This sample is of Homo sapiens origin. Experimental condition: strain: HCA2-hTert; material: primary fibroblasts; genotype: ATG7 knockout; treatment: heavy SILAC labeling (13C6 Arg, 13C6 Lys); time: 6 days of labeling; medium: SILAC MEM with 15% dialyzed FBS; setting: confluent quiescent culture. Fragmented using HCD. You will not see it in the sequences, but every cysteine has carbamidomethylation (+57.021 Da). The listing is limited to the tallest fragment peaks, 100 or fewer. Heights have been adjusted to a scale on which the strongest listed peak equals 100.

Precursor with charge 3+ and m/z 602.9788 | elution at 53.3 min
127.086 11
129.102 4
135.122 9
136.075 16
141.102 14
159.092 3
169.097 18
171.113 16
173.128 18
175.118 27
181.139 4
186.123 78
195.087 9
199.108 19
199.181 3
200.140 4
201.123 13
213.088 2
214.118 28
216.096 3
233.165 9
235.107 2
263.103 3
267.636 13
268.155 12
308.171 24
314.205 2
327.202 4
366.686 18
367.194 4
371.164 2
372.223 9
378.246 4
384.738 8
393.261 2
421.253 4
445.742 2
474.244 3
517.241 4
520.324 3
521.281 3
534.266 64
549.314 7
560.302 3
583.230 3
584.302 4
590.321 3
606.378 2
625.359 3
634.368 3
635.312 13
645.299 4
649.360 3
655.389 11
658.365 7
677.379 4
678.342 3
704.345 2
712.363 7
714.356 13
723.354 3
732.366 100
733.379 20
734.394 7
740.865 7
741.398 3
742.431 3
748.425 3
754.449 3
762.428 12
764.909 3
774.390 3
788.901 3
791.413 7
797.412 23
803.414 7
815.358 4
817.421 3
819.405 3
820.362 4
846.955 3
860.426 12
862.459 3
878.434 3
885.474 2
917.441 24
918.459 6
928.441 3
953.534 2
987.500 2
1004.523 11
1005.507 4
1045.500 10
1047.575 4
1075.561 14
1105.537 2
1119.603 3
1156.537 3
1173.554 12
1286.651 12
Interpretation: NVLGHLQQGGAPTPFDR
Certainty: 99%
Formula: C79H123N25O24
Theoretical neutral mass: 1805.9173 Da
Error: -1.5 ppm
Backbone bonds with an ion: 14 of 16
Species: Homo sapiens
Stretches of unproven order: P14-D16
Peaks accounted for: 175.118 = y1 +R, 534.266 = y4 +PFD, 267.636 = y4²⁺, 635.312 = y5 +T, 732.366 = y6 +P, 366.686 = y6²⁺, 803.414 = y7 +A, 860.426 = y8 +G, 917.441 = y9 +G, 1045.500 = y10 +Q, 1173.554 = y11 +Q, 1286.651 = y12 +L, 712.363 = y13²⁺ +H, 740.865 = y14²⁺ +G, 797.412 = y15²⁺ +L, 846.955 = y16²⁺ +V, 214.118 = b2 +NV, 327.202 = b3 +L, 521.281 = b5 +GH, 634.368 = b6 +L, 762.428 = b7 +Q, 445.742 = b8²⁺ +Q, 1004.523 = b10 +GG, 1075.561 = b11 +A, 517.241 = y4-NH3, 714.356 = y6-H2O, 1156.537 = y11-NH3, 788.901 = y15-NH3²⁺, 367.194 = b4-NH3, 987.500 = b10-NH3, 186.123 = a2, 141.102 = internal AP-CO, 169.097 = internal AP, 171.113 = internal LG, 195.087 = internal GH, 199.108 = internal PT, 235.107 = internal FD-CO, 263.103 = internal FD, 308.171 = internal LGH, 371.164 = internal QQGG, 421.253 = internal LGHL